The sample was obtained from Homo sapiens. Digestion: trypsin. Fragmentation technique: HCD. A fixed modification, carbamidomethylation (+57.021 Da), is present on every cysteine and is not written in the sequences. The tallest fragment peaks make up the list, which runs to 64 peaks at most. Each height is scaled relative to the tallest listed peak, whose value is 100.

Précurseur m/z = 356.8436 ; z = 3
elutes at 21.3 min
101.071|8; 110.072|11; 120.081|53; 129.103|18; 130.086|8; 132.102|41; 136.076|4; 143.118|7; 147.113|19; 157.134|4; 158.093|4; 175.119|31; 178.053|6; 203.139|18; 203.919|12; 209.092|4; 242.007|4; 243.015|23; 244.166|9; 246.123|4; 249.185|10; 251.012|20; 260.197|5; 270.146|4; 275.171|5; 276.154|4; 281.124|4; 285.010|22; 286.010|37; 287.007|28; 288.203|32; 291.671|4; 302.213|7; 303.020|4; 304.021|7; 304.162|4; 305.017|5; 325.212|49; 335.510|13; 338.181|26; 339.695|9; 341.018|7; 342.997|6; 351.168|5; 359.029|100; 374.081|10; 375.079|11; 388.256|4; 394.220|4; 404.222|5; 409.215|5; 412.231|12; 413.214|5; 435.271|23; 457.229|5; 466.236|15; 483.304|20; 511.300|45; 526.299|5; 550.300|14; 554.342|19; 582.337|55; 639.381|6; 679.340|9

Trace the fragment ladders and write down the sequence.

Precursor neutral mass is 1067.509 Da (m/z 356.8436, charge state 3+).

From a start of water plus a proton (19.018), the y ions read from the C-terminal end:
y1 175.119: +156.101 = R
y2 288.203: +113.084 = L/I
y3 435.271: +147.068 = F
y4 550.300: +115.029 = D
y5 679.340: +129.040 = E
Subtract the last y ion from the whole peptide (MH+): 389.18 = a stretch of undetermined residues

These singly charged ions give only part of the sequence: [389.18 Da]EDFLR. Read L as L or I.

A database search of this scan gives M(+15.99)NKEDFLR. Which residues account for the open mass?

389.18 = M(+15.99)NK (calculated 389.173)
The peptide's calculated mass is 1067.507 Da.

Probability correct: 99%
Peaks accounted for: {"imm F": 120.081, "y2": 288.203, "y1": 175.119, "y3": 435.271, "y4": 550.300, "precursor-CH4SO^3": 335.510, "y5": 679.340, "precursor-NH3^3": 351.168, "y6^2": 404.222, "y1-NH3": 158.093}